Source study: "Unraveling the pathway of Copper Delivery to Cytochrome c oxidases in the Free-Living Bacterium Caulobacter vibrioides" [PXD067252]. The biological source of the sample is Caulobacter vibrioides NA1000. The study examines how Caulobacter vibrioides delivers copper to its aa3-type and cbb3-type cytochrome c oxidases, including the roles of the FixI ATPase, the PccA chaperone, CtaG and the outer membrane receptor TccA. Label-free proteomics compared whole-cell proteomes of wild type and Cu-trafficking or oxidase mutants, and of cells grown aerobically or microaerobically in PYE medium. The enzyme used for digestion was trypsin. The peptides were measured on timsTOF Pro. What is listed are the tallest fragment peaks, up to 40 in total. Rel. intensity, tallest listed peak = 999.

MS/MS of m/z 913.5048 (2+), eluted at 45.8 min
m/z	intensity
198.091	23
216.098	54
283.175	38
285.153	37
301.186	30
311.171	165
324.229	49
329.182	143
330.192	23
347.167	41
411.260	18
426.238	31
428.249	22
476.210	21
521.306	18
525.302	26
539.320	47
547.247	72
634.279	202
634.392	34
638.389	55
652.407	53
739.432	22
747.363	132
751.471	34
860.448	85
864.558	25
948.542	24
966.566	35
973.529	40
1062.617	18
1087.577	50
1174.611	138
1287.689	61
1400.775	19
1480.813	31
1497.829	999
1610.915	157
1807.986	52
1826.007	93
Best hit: NTIPILSNILLSAEGDR
Estimated confidence: 99%
Mods: none
Chemical formula: C79H136N22O27
Intensity explained: 92%
Backbone bonds with an ion: 13 of 16
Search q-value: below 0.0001
Species: Caulobacter vibrioides
Stretches of unproven order: N1-T2, G15-R17
Interpreted peaks: y14 at 1497.829, y6 at 634.279, b3-H2O at 311.171, y15 at 1610.915, b3 at 329.182, y11 at 1174.611, y7 at 747.363, prec at 1826.007, y8 at 860.448, y5 at 547.247, y12 at 1287.689, PILSNI internal at 638.389, b2 at 216.098, b6 at 652.407, y10 at 1087.577, IPI internal at 324.229, b5 at 539.320, y3 at 347.167, y9 at 973.529, b9 at 966.566, b6-H2O at 634.392, y14-NH3 at 1480.813, b4 at 426.238, a3 at 301.186, PILSN internal at 525.302, ILSN internal at 428.249, b7 at 739.432, y4 at 476.210, y13 at 1400.775, b10-NH3 at 1062.617, PILS internal at 411.260, b5-H2O at 521.306